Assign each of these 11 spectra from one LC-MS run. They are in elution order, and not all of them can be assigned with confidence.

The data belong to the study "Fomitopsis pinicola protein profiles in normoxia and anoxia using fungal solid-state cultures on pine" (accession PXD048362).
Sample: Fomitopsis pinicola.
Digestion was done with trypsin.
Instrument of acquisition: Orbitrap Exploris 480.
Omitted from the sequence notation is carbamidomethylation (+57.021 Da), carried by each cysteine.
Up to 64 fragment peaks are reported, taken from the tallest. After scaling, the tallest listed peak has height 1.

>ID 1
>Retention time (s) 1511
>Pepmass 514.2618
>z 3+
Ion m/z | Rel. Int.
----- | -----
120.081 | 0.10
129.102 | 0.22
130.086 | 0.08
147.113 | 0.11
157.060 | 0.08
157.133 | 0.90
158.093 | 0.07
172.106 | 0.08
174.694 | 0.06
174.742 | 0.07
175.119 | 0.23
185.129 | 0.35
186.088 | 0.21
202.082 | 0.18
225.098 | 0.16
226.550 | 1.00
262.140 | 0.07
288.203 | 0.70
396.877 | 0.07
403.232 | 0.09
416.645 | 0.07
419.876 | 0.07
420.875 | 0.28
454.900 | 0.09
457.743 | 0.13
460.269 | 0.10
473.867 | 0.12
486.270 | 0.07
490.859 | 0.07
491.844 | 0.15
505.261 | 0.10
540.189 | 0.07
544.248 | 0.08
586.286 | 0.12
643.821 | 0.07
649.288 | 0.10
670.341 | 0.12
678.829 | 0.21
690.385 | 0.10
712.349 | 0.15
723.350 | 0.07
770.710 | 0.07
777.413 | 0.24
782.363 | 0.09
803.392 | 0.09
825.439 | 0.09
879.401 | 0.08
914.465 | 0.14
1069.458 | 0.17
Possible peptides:
#1 AIANAGEHSSSIDLR (0.99)
Modifications: none; Mass error: -0.4 ppm
Matched peaks: a2 at 157.13; y1-NH3 at 158.09; y1 at 175.12; b2 at 185.13; int. AN at 186.09; int. HS at 225.10; y2 at 288.20; y3 at 403.23; y8++ at 457.74; y11++ at 586.29; y13++ at 678.83; y6 at 690.39; y7 at 777.41; y8 at 914.47

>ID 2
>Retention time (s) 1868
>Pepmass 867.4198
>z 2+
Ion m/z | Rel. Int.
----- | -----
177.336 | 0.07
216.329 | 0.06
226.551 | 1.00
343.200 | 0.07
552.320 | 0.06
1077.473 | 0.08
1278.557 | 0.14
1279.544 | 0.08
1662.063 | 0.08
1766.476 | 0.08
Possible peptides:
#1 IAGTLNSSSEEENNLR (0.60)
Matched peaks: b4 at 343.20; b6-H2O at 552.32; y9 at 1077.47; y11 at 1278.56

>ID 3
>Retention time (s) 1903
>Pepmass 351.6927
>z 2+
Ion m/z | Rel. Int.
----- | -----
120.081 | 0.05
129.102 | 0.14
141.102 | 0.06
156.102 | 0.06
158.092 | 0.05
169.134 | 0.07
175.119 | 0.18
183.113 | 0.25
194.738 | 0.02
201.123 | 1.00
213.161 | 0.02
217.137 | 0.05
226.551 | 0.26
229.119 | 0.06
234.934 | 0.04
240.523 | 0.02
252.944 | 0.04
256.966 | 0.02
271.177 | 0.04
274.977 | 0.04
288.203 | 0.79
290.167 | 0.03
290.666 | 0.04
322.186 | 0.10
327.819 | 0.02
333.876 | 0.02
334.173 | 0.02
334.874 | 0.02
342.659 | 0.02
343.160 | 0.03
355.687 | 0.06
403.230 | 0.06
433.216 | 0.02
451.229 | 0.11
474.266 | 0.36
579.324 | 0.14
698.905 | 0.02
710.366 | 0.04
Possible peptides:
#1 LDAAQGK (0.80)
Matched peaks: y1-H2O at 129.10; a2 at 201.12; b2 at 229.12; y4 at 403.23; y5 at 474.27

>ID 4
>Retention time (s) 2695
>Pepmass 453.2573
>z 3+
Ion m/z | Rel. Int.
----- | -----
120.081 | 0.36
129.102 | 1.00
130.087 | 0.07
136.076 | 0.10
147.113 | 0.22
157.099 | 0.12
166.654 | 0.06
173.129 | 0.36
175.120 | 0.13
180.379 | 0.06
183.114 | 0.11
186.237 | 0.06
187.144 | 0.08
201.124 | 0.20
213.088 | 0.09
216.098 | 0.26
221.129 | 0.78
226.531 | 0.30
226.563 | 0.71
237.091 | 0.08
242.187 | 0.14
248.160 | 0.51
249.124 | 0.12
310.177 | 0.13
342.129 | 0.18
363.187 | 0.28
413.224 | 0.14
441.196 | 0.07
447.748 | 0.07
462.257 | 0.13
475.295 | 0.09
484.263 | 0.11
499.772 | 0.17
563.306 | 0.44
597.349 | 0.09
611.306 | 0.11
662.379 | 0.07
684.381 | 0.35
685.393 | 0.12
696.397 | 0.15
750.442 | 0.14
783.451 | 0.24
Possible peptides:
#1 LKLPDEVTVDTK (0.99)
Modifications: none; Mass error: +0.0 ppm; From protein: NADP-dependent oxidoreductase domain-containing protein (FOMPIDRAFT_1044483, S8FY28)
Matched peaks: y1-H2O at 129.10; y1-NH3 at 130.09; y1 at 147.11; b2 at 242.19; y2 at 248.16; int. PDE at 342.13; y3 at 363.19; int. PDEV at 441.20; y4 at 462.26; y5 at 563.31; y6 at 662.38; b6 at 696.40
Likely also present: TFLSQVSIAHTR [z=3] - y1 at 175.12; b2 at 249.12; y3 at 413.22; y4 at 484.26; y5 at 597.35; y6 at 684.38; y7 at 783.45

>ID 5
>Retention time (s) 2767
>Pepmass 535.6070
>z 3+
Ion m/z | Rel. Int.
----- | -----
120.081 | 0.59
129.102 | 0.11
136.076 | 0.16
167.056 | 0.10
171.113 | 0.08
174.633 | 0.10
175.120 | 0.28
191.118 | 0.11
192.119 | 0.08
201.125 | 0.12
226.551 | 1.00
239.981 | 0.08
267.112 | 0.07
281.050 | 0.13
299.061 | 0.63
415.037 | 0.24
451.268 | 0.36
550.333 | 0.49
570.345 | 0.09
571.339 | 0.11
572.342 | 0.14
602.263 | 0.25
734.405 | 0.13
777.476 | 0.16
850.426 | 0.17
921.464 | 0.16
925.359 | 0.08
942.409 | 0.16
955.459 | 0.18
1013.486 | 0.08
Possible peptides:
#1 ATEHYPEGGIVYLR (0.90)
Modifications: none; Mass error: -0.2 ppm; From protein: Glycoside hydrolase family 5 domain-containing protein (FOMPIDRAFT_70674, S8E7T9)
Matched peaks: imm. Y at 136.08; y1 at 175.12; y3 at 451.27; y4 at 550.33; b5 at 602.26; y7 at 777.48; b9 at 942.41

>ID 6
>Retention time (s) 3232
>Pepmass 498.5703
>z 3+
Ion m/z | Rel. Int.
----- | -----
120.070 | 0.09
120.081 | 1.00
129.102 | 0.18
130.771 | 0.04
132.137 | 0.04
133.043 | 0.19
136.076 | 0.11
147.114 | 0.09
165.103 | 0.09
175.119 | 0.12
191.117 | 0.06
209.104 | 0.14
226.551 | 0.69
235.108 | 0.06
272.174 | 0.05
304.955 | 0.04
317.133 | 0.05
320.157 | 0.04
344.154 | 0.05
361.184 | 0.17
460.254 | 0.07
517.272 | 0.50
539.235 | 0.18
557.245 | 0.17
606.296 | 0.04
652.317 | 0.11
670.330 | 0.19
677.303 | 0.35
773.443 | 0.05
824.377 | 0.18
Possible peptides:
#1 AHGGFSIFCGVGER (0.99)
Modifications: only the fixed ones; Mass error: +0.6 ppm
Matched peaks: imm. F at 120.08; imm. C(cam) at 133.04; y1 at 175.12; b2 at 209.10; int. FS at 235.11; y3-NH3 at 344.15; y3 at 361.18; y4 at 460.25; y5 at 517.27; b6-H2O at 539.24; b6 at 557.25; b7-H2O at 652.32; b7 at 670.33; y6 at 677.30; y7 at 824.38

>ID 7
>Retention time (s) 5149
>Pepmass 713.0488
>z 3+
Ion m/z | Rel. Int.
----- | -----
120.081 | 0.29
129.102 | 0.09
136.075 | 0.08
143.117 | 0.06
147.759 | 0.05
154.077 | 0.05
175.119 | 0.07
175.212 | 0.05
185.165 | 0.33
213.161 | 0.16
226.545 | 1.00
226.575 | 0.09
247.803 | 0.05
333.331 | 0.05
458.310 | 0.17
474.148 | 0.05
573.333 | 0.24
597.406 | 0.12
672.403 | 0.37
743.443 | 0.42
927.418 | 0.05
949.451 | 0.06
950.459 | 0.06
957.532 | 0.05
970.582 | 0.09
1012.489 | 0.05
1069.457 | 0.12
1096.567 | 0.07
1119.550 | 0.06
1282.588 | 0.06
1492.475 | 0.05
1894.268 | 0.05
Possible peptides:
#1 VLSQDKDYFANLAVDAVLR (0.90)
Modifications: none; Mass error: +1.4 ppm
Matched peaks: imm. F at 120.08; imm. Y at 136.08; y1 at 175.12; a2 at 185.17; b2 at 213.16; y4 at 458.31; y5 at 573.33; y6 at 672.40; y7 at 743.44; b8 at 949.45; b8 isotope at 950.46; y9 at 970.58

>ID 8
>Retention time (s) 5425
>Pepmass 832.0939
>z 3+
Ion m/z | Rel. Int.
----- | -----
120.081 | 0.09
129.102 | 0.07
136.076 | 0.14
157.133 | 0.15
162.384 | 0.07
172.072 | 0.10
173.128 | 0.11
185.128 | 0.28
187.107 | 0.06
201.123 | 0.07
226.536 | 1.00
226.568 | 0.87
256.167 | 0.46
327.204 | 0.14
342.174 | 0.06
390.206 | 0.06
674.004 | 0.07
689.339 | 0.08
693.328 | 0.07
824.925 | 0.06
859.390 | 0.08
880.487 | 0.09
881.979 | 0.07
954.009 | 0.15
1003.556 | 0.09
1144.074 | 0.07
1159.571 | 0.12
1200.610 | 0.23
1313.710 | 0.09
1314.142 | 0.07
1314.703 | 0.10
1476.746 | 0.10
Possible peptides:
#1 ALALAYDQTAYIGAAALQHFTER (0.90)
Modifications: none; Mass error: -2.1 ppm; From protein: SCD domain-containing protein (FOMPIDRAFT_1116844, S8EG01)
Matched peaks: imm. F at 120.08; imm. Y at 136.08; a2 at 157.13; b2 at 185.13; b3 at 256.17; int. AAAL at 327.20; y5 at 689.34; y15++ at 824.93; y11 at 1200.61; y12 at 1313.71; y12 isotope at 1314.70; y13 at 1476.75

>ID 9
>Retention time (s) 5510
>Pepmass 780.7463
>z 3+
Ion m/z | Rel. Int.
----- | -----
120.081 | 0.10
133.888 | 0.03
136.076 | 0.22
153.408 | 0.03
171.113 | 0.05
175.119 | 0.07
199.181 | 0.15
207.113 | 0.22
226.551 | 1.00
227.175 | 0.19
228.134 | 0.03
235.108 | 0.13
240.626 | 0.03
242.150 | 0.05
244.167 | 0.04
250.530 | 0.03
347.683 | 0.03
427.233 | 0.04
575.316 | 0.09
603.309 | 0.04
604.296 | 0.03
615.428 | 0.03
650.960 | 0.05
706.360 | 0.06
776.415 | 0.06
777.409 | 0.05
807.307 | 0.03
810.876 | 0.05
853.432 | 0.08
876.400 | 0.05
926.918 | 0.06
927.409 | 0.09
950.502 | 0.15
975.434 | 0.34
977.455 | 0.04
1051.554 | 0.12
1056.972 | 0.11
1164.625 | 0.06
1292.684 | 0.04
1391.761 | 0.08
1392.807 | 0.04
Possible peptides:
#1 SFLDNATSIVQLTPHLGEEIR (0.90)
Modifications: none; Mass error: +2.1 ppm; From protein: TauD/TfdA-like domain-containing protein (FOMPIDRAFT_1046262, S8FT35)
Matched peaks: imm. F at 120.08; y1 at 175.12; a2 at 207.11; b2 at 235.11; y7++ at 427.23; y5 at 603.31; y8 at 950.50; y9 at 1051.55; y10 at 1164.63; y11 at 1292.68; y12 at 1391.76

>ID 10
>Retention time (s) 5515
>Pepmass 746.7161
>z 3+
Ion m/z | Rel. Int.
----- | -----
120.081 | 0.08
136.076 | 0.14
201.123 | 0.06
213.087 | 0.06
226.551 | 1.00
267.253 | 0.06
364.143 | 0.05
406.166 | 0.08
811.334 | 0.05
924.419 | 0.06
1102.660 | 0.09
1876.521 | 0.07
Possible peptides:
#1 HPM[Oxidation]PANM[Oxidation]LPDPGLVFDTLLK (0.60)
Matched peaks: imm. F at 120.08; b3-H2O at 364.14; b7++ at 406.17; b7 at 811.33; b8 at 924.42; y10 at 1102.66

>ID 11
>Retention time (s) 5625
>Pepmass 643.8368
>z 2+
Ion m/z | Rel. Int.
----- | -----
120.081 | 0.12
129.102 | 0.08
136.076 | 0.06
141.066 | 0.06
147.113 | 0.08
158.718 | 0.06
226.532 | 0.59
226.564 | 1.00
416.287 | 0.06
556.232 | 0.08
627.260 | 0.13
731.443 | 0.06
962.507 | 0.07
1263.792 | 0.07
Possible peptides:
#1 [Gln->pyro-Glu]-QTIDDAMLLGVK (0.90)
Modifications: cyclisation to pyroglutamate on the N-terminus; Mass error: +0.2 ppm; From protein: Plasma membrane ATPase (FOMPIDRAFT_1025507, S8FCA1)
Matched peaks: y1-H2O at 129.10; y1 at 147.11; y4 at 416.29; b5 at 556.23; b6 at 627.26; y7 at 731.44